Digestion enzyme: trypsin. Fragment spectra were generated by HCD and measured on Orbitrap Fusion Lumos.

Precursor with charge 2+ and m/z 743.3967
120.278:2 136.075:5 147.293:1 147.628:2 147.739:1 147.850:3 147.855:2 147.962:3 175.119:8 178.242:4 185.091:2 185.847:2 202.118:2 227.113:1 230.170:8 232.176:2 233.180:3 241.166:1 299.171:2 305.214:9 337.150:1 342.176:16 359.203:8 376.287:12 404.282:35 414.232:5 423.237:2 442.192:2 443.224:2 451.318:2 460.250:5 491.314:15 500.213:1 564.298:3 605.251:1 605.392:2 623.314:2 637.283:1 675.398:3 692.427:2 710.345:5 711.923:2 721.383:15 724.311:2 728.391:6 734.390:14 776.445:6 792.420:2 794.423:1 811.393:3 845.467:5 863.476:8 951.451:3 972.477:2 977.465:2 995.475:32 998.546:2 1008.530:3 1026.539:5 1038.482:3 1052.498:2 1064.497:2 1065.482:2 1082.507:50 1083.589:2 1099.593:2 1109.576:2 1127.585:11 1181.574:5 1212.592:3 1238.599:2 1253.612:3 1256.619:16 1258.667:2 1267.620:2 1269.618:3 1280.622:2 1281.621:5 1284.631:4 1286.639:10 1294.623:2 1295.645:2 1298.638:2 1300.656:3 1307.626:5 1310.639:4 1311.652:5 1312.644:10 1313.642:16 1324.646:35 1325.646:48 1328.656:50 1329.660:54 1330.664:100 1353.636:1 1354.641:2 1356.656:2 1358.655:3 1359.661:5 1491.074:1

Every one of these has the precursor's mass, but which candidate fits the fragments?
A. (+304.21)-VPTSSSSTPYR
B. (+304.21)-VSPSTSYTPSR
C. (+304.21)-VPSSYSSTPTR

B
b and y ions that find a matching peak: 8 for A, 15 for B and 6 for C.

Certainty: almost certain
Matched peaks: 1082.507 y10; 404.282 b1; 995.475 y9; 342.176 y3-NH3; 491.314 b2; 734.390 p-H2O^2+; 376.287 a1; 1127.585 b8; 305.214 tag ion; 175.119 y1; 863.476 b6; 359.203 y3; 776.445 b5; 845.467 b6-H2O; 460.250 y4; 1026.539 b7; 136.075 imm(Y); 710.345 y6; 811.393 y7; 1008.530 b7-H2O; 675.398 b4; 1064.497 y10-H2O; 998.546 a7; 1065.482 y10-NH3; 443.224 y4-NH3; 1099.593 a8; 623.314 y5; 1109.576 b8-H2O; 977.465 y9-H2O; 637.283 int(PSTSYT)